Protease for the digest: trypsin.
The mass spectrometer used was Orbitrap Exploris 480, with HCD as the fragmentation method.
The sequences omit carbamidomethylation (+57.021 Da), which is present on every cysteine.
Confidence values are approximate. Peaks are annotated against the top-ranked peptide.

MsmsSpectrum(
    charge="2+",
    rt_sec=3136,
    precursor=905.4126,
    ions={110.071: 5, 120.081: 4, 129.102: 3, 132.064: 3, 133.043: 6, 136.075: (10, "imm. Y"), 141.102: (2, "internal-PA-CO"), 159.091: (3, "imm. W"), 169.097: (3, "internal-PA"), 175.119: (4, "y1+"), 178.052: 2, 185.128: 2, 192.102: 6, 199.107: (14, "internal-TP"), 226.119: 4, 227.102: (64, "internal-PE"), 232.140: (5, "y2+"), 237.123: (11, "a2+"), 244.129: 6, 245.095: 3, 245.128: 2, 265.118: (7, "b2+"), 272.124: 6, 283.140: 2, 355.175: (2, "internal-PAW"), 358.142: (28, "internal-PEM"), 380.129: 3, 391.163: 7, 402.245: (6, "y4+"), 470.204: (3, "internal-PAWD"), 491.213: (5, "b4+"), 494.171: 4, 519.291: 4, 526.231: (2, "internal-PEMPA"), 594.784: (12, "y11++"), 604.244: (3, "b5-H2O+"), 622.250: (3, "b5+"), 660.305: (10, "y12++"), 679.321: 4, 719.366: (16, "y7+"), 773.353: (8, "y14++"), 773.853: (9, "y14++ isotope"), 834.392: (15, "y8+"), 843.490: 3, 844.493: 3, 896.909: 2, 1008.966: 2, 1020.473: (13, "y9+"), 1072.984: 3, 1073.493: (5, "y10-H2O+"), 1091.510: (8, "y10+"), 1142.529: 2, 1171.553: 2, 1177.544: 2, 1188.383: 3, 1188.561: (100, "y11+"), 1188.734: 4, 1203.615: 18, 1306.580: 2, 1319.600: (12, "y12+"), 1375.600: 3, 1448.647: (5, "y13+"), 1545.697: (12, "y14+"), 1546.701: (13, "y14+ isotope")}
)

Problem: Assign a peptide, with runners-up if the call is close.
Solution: YTPEMPAWDSTEGIGR
How sure: 0.99

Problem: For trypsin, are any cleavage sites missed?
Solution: No, none.

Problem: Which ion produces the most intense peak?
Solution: The identity of the m/z 1188.561 peak is y11+: the last 11 residues (PAWDSTEGIGR), charge 1+.

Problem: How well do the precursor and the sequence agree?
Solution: Since the calculated m/z is 905.4093, the error works out to +3.7 ppm.